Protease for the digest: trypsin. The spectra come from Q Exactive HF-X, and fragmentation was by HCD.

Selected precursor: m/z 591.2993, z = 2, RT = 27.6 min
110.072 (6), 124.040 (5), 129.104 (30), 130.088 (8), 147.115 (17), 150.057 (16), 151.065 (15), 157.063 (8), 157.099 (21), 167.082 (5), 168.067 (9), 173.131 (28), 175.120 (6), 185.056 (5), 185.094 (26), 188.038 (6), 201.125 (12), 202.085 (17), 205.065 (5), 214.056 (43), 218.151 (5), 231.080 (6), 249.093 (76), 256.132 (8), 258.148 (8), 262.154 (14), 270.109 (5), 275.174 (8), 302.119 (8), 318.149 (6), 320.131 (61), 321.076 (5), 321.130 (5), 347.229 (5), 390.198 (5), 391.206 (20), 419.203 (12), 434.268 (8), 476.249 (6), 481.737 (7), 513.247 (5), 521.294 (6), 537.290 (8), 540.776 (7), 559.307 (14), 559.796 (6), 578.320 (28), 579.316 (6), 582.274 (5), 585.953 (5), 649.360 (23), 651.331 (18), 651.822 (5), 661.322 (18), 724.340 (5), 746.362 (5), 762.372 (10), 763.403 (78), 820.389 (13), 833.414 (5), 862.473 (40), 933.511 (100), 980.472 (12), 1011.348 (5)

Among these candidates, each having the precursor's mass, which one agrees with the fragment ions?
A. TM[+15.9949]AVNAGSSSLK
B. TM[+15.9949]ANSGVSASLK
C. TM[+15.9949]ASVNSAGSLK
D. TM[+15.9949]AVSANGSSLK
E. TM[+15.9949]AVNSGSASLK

A: TM[+15.9949]AVNAGSSSLK. Tally of matched b and y ions: 13 for A, 7 for B, 7 for C, 10 for D and 10 for E.

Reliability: 0.90
Peak assignments: y1+ 147.115, y3+ 347.229, y4+ 434.268, y5+ 521.294, y6+ 578.320, y7+ 649.360, y8+ 763.403, y9+ 862.473, y10+ 933.511, y11++ 540.776, b2+ 249.093, b3+ 320.131, b4+ 419.203, y1-H2O+ 129.104, y1-NH3+ 130.088, b2-CH4SO+ 185.094, b2-H2O+ 231.080, b3-CH4SO+ 256.132, b3-H2O+ 302.119, a4+ 391.206, precursor-CH4SO++ 559.307, internal SL-CO 173.131, internal SL 201.125, internal M[+15.9949]AV 318.149